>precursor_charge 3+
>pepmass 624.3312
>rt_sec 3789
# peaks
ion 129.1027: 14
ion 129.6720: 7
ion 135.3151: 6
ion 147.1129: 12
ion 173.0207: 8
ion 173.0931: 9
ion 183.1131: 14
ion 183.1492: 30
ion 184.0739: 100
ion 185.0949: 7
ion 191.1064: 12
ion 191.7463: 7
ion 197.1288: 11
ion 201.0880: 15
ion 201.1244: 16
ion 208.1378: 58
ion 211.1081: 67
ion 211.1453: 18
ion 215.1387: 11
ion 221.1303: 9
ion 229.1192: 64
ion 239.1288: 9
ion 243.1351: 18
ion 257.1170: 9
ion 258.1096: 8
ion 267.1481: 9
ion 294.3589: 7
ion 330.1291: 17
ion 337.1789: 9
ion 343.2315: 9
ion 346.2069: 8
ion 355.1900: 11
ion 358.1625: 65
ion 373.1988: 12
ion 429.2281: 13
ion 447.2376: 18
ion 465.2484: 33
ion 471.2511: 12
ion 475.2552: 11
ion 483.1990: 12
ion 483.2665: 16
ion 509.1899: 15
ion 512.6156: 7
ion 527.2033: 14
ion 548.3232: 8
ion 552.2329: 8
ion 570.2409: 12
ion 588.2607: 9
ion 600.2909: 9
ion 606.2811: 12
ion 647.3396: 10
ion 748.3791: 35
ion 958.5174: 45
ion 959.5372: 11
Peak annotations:
147.1129,y1 +K
346.2069,y4 +GAA
475.2552,y5 +E
647.3396,y7 +TA
748.3791,y8 +T
958.5174,y10 +PL
229.1192,b2 +[Acetyl]-SV
358.1625,b3 +E
471.2511,b4 +L
600.2909,b5 +E
129.1027,y1-H2O
211.1081,b2-H2O
201.1244,a2
258.1096,int. AEG
330.1291,int. EEA
Leading candidate: [Acetyl]-SVELEEALPLTTAEGAAK - 99%
Error: +7.8 ppm
Matched intensity: 39%
From protein: H15 domain-containing protein (H1-10, A0ABI7WWL9)
Organism: Felis catus
Precursor neutral mass: 1869.972 Da
Residues whose order the peaks leave open: S1-V2, E6-L8, P9-L10, T12-A13, G15-A17

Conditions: Source organism: Felis catus. Recorded for this sample: material: brain tissue; health: healthy. Digestion of the proteins employed trypsin. How were the spectra acquired? On Q Exactive HF, using HCD.